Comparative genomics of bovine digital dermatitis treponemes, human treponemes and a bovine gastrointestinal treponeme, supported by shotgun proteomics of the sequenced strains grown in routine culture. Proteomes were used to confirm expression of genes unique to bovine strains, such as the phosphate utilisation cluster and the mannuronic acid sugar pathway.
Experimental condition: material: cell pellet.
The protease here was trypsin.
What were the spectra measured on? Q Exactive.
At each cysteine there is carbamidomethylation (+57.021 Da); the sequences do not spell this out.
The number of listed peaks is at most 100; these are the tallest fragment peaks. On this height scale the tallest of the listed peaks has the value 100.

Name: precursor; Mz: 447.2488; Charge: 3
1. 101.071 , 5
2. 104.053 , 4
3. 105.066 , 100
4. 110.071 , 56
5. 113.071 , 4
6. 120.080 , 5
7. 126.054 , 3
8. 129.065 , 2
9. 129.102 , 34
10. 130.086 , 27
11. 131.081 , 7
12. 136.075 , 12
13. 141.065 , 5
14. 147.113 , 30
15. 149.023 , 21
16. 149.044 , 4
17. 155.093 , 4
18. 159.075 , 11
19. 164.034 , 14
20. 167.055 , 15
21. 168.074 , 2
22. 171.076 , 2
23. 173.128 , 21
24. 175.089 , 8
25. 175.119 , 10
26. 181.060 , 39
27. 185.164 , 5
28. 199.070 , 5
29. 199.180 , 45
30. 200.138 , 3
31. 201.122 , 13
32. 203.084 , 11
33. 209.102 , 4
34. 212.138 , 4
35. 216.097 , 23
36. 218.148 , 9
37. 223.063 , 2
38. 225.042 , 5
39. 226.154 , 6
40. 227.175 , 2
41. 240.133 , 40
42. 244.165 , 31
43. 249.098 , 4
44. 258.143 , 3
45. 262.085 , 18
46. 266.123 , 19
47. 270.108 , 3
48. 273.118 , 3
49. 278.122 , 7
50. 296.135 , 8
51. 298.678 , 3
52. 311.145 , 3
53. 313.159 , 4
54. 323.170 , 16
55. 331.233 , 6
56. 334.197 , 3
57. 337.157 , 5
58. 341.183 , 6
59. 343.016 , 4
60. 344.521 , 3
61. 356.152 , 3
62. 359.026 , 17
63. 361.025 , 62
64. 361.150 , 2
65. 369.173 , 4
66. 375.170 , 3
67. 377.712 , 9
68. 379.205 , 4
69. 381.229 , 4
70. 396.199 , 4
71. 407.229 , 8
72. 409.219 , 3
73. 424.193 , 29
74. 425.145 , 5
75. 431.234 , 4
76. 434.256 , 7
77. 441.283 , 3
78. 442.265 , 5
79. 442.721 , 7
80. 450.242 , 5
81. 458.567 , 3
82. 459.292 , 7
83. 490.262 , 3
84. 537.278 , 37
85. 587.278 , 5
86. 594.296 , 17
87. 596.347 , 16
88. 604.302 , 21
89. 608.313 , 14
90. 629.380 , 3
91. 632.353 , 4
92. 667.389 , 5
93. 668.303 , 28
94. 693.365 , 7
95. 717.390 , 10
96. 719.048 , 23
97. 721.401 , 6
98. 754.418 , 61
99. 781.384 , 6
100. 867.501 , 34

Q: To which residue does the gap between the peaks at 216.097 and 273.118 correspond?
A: The residue matching the gap of 57.021 is glycine (G), residue mass 57.021.

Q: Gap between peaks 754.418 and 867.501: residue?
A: The separation is 113.083, consistent with leucine or isoleucine (L/I) at residue mass 113.084.

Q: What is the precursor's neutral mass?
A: 1338.725 Da, which is the difference m/z − 1.00728 multiplied by 3.

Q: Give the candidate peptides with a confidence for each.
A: SQGTVLSAHQLAK
How sure: near certain
Alternatives: none close

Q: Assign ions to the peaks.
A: 101.071 immonium Q; 110.071 immonium H; 129.102 y1-H2O; 130.086 y1-NH3; 147.113 y1; 199.070 b2-NH3; 200.138 y2-H2O; 201.122 y2-NH3; 216.097 b2; 218.148 y2; 240.133 GTV-H2O internal; 258.143 GTV internal; 273.118 b3; 278.122 SAH-H2O internal; 296.135 SAH internal; 298.678 y5++; 331.233 y3; 334.197 y6++; 356.152 b4-H2O; 377.712 y7++; 379.205 HQL internal; 409.219 LSAH internal; 424.193 SAHQ internal; 434.256 y8++; 441.283 y4-H2O; 442.265 y4-NH3; 450.242 AHQL internal; 459.292 y4; 596.347 y5; 667.389 y6; 754.418 y7; 867.501 y8